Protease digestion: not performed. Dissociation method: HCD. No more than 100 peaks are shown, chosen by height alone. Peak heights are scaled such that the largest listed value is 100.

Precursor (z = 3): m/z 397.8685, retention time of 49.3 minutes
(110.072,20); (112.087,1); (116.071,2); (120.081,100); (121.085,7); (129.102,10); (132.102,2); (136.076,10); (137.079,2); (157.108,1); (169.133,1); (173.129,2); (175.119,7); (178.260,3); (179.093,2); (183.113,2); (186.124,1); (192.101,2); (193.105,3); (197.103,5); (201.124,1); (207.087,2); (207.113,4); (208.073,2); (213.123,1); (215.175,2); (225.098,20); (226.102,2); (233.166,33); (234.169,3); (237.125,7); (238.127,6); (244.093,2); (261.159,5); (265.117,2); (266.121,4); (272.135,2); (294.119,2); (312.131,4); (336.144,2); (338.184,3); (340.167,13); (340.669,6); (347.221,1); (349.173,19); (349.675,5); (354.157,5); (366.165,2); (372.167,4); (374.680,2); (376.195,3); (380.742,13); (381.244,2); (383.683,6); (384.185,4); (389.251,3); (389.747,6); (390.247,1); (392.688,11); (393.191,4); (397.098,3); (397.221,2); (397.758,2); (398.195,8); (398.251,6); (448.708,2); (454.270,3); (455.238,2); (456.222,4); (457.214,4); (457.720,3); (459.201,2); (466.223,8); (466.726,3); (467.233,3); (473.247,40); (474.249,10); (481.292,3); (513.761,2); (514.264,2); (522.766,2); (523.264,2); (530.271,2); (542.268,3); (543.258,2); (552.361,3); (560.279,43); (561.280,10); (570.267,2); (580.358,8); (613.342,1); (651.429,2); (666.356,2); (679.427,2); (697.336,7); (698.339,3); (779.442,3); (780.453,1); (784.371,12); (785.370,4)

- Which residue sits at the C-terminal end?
  Arginine, R.

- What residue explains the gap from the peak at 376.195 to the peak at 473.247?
  The residue mass of proline (P) is 97.053, which matches the gap of 97.052.

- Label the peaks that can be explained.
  [(175.119, "y1"), (376.195, "y3"), (473.247, "y4"), (237.125, "y4++"), (560.279, "y5"), (697.336, "y6"), (349.173, "y6++"), (784.371, "y7"), (392.688, "y7++"), (466.223, "y8++"), (522.766, "y9++"), (261.159, "b2"), (157.108, "y1-H2O"), (272.135, "y2-NH3"), (455.238, "y4-H2O"), (456.222, "y4-NH3"), (542.268, "y5-H2O"), (543.258, "y5-NH3"), (340.167, "y6-H2O++"), (383.683, "y7-H2O++"), (457.214, "y8-H2O++"), (513.761, "y9-H2O++"), (233.166, "a2"), (197.103, "int SH-CO"), (207.087, "int SH-H2O"), (225.098, "int SH"), (294.119, "int SHS-H2O"), (312.131, "int SHS"), (354.157, "int FSH-H2O"), (372.167, "int FSH"), (459.201, "int FSHS"), (110.072, "Imm-H"), (112.087, "Imm-R-NH3"), (120.081, "Imm-F"), (121.085, "Imm-F isotope"), (226.102, "int SH isotope"), (234.169, "a2 isotope"), (340.669, "y6-H2O++ isotope"), (349.675, "y6++ isotope"), (384.185, "y7-H2O++ isotope"), (393.191, "y7++ isotope"), (457.720, "y8-H2O++ isotope"), (466.726, "y8++ isotope"), (474.249, "y4 isotope"), (523.264, "y9++ isotope"), (561.280, "y5 isotope"), (698.339, "y6 isotope"), (785.370, "y7 isotope")]

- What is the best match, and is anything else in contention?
  FLFSHSPSNR
Est. probability: 0.99

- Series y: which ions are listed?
  y1, y3, y4, y5, y6, y7, y8 and y9.

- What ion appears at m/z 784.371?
  m/z 784.371, ion y7, the last 7 residues (SHSPSNR), charge 1+.

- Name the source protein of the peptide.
  V-type proton ATPase 116 kDa subunit a 3 (TCIRG1, Q13488), residues 614 to 623.